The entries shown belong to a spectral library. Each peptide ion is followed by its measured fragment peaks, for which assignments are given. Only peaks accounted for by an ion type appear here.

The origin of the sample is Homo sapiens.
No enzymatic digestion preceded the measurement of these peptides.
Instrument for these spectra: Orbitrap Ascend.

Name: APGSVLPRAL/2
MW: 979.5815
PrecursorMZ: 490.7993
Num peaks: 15
132.102 154 y1
141.102 144 a2
226.119 57 b3
242.114 74 internal PGS
313.151 49 b4
341.182 49 internal PGSV
456.293 371 y4
481.791 61 prec-H2O(2+)
569.377 357 y5
668.447 271 y6
755.478 293 y7
794.485 41 y8-H2O
812.500 999 y8
891.539 205 y9-H2O
909.550 918 y9
Certainty: 0.99

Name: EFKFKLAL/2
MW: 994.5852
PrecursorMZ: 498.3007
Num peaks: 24
120.081 737 imm(F)
132.102 202 y1
185.128 68 y2-H2O
203.139 354 y2
249.124 324 a2
259.108 44 b2-H2O
316.224 36 y3
387.202 44 b3-H2O
389.254 56 internal FKL
444.319 163 y4
460.291 106 internal FKLA
517.351 60 internal KFKL
534.272 249 b4-H2O
552.285 45 b4
591.387 398 y5
662.366 203 b5-H2O
702.456 94 y6-NH3
719.482 630 y6
775.451 598 b6-H2O
793.463 86 b6
846.488 999 b7-H2O
864.494 385 b7
866.550 308 y7
995.597 556 prec
Certainty: 0.99